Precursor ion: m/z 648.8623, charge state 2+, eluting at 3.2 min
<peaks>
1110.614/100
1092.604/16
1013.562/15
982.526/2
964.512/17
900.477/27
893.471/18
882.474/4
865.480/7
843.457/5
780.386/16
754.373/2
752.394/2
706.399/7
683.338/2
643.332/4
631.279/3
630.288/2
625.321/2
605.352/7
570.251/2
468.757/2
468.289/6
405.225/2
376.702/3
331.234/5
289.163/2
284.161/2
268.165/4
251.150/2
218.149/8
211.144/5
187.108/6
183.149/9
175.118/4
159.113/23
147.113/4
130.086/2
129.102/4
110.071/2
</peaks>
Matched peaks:
y1 +K: 147.11
y2 +A: 218.15
y3 +L: 331.23
y4 +H: 468.29
y5 +H: 605.35
y6 +T: 706.40
y7 +H: 843.46
y8 +G: 900.48
y9 +L: 1013.56
y10 +P: 1110.61
b2 +SV: 187.11
b3 +P: 284.16
y1-18: 129.10
y1-17: 130.09
y8-18: 882.47
y10-18: 1092.60
a2: 159.11
int PL-28: 183.15
int PL: 211.14
int HL: 251.15
int PLG: 268.17
int PLGH: 405.23
int PLGHTH: 643.33
Imm-H: 110.07
Potential peptides:
1. SVPLGHTHHLAK | 99%
Mods: none
Calculated mass: 1295.7099 Da
Cleavages seen: 10 of 11
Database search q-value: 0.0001
Measured neutral mass: 1295.710 Da

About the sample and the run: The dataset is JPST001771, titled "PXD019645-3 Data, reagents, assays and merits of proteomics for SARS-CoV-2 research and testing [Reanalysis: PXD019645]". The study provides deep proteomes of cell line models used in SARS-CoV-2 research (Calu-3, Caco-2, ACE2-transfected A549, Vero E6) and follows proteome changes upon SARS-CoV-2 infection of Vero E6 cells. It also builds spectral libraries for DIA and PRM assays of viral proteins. Sample conditions: material: cells. Digest: trypsin. Instrument | Orbitrap Fusion Lumos.